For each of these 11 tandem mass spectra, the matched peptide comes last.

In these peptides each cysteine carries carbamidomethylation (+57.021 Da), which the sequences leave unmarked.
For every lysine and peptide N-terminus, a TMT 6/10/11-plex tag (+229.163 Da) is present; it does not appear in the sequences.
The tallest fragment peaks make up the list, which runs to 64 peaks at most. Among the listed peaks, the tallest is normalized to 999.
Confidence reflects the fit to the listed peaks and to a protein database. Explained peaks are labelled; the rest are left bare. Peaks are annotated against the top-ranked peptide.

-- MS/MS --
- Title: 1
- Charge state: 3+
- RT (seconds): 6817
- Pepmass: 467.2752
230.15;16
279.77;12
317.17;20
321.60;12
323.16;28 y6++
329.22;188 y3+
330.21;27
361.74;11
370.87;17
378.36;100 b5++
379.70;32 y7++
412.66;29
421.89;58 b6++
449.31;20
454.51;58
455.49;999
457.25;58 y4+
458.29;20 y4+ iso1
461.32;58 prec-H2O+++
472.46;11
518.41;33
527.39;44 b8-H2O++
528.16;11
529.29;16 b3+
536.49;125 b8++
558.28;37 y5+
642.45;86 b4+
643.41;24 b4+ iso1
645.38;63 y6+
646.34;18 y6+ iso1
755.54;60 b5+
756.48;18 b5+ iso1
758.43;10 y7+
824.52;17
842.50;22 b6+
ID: ADLLLSTQPGR
Match confidence: 99%
Error: +0.3 ppm; Share of listed intensity explained: 45%; Protein: Amino acid transporter heavy chain SLC3A2 (SLC3A2, P08195)

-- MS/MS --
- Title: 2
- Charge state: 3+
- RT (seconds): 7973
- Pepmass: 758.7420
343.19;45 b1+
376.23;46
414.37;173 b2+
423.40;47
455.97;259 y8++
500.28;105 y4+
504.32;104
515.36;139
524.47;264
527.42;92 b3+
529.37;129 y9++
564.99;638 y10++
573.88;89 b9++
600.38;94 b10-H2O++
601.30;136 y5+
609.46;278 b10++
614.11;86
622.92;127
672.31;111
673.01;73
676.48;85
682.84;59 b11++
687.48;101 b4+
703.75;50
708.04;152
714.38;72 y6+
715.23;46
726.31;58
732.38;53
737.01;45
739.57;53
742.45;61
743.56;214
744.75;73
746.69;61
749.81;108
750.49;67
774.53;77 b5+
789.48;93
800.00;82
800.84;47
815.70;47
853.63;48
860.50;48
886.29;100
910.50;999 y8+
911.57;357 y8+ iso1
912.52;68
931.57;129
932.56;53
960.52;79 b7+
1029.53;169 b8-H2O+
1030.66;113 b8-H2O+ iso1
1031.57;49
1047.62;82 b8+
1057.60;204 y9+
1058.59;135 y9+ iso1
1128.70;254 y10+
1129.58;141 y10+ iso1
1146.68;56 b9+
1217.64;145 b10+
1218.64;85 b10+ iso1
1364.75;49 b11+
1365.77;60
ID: LALCSADSVAFPVLTHSTR
Match confidence: 99%
Error: +0.0 ppm; Share of listed intensity explained: 64%; Protein: GTPase-activating protein and VPS9 domain-containing protein 1 (GAPVD1, Q14C86)

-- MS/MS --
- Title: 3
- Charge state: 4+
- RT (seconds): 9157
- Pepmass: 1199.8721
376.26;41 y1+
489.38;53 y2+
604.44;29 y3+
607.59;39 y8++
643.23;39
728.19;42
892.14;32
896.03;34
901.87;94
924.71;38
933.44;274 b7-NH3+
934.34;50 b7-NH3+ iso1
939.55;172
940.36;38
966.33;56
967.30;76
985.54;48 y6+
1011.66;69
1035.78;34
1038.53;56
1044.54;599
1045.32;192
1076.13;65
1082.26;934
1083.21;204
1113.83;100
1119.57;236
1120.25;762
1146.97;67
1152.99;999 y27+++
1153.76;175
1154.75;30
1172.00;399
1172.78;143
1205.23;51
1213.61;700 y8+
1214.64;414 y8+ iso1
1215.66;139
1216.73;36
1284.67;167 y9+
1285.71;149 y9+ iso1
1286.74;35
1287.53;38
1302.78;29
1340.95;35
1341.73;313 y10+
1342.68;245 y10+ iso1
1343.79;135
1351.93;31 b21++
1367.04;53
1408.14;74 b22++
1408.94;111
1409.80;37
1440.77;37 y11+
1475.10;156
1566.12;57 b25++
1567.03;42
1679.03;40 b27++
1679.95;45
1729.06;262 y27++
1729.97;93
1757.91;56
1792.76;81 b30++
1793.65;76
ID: GDQIGSYFGSVLCSVDVDKDTITDVLLVGAPMYMSDLK
Match confidence: 90%
Error: -0.5 ppm; Share of listed intensity explained: 41%; Protein: Integrin alpha-2 (ITGA2, P17301)

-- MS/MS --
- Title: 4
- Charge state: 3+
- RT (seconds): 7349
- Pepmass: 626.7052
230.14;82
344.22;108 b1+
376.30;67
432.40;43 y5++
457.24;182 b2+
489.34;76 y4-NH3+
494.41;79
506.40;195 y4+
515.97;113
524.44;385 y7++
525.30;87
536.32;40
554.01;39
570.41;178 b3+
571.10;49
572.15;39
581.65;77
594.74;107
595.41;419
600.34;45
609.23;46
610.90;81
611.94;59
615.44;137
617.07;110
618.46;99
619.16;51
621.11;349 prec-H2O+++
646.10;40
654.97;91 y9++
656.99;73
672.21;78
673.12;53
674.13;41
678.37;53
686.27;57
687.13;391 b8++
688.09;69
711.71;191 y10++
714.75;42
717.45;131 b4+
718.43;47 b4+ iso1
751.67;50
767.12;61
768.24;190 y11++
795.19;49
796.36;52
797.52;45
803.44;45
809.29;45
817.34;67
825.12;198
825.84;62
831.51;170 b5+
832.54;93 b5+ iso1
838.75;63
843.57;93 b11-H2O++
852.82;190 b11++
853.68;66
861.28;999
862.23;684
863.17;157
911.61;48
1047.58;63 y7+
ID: NLLFNPSKPFSR
Match confidence: 99%
Error: +0.5 ppm; Share of listed intensity explained: 39%; Protein: Neurofibromin (NF1, P21359)

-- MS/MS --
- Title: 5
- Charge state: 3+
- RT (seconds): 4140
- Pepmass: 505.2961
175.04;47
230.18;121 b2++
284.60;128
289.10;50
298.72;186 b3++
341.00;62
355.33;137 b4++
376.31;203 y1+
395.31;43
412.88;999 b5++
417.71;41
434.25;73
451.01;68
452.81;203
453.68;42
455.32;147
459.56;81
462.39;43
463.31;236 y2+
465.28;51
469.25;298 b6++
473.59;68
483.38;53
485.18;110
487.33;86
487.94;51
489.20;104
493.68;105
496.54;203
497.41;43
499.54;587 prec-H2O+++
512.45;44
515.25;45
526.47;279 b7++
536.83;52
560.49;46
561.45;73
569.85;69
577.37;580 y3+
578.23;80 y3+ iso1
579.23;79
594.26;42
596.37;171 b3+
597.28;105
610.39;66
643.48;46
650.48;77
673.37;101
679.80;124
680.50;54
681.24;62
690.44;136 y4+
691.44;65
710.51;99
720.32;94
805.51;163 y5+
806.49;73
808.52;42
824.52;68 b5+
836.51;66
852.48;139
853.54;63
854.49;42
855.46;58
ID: QTHIDINSK
Match confidence: 99%
Error: -0.1 ppm; Share of listed intensity explained: 53%; Protein: Erbin (ERBIN, Q96RT1)

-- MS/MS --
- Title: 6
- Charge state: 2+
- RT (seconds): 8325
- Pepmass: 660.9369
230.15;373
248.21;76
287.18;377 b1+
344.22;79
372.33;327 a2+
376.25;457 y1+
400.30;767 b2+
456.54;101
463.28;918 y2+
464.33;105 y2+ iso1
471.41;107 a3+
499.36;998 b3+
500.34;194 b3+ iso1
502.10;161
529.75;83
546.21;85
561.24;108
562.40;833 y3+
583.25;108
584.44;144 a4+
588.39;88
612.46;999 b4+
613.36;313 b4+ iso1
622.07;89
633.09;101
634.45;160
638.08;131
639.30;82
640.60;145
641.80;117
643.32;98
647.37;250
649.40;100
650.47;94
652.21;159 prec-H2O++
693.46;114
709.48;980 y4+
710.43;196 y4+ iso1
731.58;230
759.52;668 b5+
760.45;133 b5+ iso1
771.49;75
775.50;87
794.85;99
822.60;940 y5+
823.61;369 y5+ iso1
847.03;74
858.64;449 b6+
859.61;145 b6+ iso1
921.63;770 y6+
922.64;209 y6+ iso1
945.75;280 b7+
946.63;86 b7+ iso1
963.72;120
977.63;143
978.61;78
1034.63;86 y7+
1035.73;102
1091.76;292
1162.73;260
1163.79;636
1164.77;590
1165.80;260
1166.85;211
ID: GIVLFVSK
Match confidence: 99%
Error: +0.8 ppm; Share of listed intensity explained: 67%; Protein: Oncostatin-M-specific receptor subunit beta (OSMR, Q99650)

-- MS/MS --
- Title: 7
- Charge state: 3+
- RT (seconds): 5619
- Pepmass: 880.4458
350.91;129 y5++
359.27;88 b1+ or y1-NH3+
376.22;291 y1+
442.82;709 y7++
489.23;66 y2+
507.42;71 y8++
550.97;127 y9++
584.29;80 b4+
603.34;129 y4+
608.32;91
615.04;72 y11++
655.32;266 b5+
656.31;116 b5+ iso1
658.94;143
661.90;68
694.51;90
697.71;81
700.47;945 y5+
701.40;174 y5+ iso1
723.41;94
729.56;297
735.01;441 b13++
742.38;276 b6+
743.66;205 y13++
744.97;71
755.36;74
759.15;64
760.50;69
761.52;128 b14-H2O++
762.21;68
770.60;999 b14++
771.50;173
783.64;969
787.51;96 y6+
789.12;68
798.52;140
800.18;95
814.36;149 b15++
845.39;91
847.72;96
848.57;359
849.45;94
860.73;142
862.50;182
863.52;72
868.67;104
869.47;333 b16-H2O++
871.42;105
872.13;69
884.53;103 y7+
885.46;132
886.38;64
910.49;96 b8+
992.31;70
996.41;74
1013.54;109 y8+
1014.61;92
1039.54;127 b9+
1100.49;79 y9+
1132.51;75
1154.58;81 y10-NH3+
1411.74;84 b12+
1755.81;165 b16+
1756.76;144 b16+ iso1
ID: EGPAASPAENEEGASEPSPGGIK
Match confidence: 99%
Error: +1.0 ppm; Share of listed intensity explained: 61%; Protein: AP-4 complex accessory subunit RUSC2 (RUSC2, Q8N2Y8)

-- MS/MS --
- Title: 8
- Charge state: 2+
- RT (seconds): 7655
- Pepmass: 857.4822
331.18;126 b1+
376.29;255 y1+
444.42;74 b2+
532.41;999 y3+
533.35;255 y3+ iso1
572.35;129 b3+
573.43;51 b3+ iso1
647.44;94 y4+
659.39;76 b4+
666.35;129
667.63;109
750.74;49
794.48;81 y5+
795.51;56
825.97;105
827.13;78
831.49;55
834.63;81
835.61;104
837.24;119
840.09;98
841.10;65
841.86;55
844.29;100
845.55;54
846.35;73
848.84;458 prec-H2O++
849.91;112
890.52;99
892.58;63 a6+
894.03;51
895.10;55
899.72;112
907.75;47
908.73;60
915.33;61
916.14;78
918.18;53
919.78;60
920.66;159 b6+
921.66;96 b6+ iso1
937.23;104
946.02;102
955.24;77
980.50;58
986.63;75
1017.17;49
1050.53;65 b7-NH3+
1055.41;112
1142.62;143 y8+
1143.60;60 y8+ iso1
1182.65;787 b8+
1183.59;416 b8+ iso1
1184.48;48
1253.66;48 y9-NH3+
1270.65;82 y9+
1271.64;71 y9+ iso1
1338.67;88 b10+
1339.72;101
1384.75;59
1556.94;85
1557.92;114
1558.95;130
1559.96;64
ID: TIQSNFFDGVK
Match confidence: 99%
Error: -0.3 ppm; Share of listed intensity explained: 59%; Protein: Synaptojanin-2 (SYNJ2, O15056)

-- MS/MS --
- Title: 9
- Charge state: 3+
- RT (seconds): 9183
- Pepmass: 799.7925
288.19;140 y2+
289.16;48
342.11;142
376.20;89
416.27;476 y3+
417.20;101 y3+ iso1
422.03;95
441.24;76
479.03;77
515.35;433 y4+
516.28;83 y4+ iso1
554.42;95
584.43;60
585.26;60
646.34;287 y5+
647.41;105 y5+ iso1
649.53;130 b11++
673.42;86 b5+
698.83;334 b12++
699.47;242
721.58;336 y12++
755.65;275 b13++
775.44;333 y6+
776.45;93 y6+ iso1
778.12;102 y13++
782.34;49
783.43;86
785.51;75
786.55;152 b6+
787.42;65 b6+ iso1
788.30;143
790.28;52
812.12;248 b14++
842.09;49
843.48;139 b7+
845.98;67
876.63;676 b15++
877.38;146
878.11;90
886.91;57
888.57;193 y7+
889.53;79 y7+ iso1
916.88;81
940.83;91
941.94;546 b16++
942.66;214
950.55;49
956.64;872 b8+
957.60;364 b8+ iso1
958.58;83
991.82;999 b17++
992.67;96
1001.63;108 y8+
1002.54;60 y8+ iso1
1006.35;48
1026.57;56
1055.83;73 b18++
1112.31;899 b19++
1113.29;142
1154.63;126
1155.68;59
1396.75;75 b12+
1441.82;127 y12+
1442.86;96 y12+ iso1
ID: TAASLLGLPEDVLLEMVQIR
Match confidence: 99%
Error: +0.2 ppm; Share of listed intensity explained: 76%; Protein: Unconventional myosin-XIX (MYO19, Q96H55)

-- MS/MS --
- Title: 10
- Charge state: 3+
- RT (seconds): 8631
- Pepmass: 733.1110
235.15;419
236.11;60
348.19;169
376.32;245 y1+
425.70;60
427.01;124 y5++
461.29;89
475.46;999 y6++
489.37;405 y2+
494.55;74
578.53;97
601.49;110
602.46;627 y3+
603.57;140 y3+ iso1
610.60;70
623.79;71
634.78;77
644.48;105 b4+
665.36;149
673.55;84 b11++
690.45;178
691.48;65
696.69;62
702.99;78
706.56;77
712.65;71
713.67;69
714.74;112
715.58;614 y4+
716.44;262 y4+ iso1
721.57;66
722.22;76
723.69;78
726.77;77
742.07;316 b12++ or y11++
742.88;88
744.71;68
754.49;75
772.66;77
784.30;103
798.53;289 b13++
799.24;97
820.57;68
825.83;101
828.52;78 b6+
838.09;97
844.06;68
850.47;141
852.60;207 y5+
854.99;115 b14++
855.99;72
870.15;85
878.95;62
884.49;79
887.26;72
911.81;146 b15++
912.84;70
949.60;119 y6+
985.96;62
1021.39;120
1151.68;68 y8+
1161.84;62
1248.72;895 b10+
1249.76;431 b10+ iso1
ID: GPFIAIFASDPHIIIK
Match confidence: 99%
Error: +1.6 ppm; Share of listed intensity explained: 60%; Protein: Kinase D-interacting substrate of 220 kDa (KIDINS220, Q9ULH0)

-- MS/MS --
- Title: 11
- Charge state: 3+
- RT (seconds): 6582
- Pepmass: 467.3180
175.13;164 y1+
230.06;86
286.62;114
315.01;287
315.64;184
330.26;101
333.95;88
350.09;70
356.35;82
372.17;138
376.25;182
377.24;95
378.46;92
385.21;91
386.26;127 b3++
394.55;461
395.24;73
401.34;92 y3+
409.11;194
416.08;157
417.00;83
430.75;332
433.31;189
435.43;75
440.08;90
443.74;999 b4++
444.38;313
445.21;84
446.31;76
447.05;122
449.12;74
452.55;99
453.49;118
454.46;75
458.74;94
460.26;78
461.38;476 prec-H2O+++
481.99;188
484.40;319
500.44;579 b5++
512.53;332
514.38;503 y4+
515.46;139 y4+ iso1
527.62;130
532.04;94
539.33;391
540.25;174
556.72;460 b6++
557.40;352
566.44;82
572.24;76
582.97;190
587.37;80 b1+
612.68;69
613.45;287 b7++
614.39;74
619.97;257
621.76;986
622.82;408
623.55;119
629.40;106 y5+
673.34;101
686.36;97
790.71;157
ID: KAIDIILR
Match confidence: 99%
Error: -0.5 ppm; Share of listed intensity explained: 31%; Protein: 2'-5'-oligoadenylate synthase 3 (OAS3, Q9Y6K5)

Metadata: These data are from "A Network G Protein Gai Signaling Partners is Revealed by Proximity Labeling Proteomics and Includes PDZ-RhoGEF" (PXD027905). Sample source (organism): Homo sapiens. Digestion enzyme: trypsin. Fragment spectra were generated by CID and measured on Orbitrap Fusion. Expect fragment mass errors of up to 0.5 m/z.